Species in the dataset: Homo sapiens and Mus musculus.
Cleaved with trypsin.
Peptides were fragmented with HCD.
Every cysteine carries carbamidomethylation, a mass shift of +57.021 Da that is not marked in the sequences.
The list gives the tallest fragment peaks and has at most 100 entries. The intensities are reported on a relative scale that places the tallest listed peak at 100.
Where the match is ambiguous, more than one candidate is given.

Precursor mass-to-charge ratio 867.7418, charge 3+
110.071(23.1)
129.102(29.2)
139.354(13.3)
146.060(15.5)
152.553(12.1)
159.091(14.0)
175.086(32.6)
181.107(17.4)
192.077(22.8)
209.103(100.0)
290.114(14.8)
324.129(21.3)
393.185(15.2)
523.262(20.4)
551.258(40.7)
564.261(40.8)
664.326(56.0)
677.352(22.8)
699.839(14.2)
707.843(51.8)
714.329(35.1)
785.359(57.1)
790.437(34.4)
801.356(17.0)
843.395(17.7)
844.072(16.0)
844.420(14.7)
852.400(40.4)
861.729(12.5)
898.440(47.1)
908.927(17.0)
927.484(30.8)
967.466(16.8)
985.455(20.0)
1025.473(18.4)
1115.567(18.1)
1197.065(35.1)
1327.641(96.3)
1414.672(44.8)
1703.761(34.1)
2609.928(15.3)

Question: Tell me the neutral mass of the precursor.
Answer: 2600.204 Da, where the mass equals 3 times (m/z − 1.00728).

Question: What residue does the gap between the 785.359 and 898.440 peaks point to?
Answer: The distance between the peaks is 113.081, which fits the residue mass of leucine or isoleucine (L/I), 113.084.

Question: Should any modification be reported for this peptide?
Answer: Affirmative: oxidation on W11.

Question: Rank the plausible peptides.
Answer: AHDGGIYAISW[+15.9949]SPDSTHLLSASGDK
Estimated confidence: high

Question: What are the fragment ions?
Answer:
564.261,y6
677.352,y7
790.437,y8
927.484,y9
1115.567,y11
1327.641,y13
664.326,y13++
1414.672,y14
707.843,y14++
1703.761,y16
852.400,y16++
908.927,y17++
1197.065,y23++
209.103,b2
324.129,b3
551.258,b6
714.329,b7
785.359,b8
393.185,b8++
898.440,b9
985.455,b10
129.102,y1-H2O
843.395,y16-H2O++
967.466,b10-H2O
181.107,a2
523.262,a6
861.729,parent-H2O+++
290.114,internal SW[+15.9949]
110.071,imm H
159.091,imm W

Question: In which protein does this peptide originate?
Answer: WD repeat-containing protein 1 (WDR1, O75083, Homo sapiens), residues 232 to 256 (other genes whose proteins hold it: 1).

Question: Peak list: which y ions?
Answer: y6, y7, y8, y9, y11, y13, y14, y16, y17 and y23.

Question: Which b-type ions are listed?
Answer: b2, b3, b6, b7, b8, b9 and b10.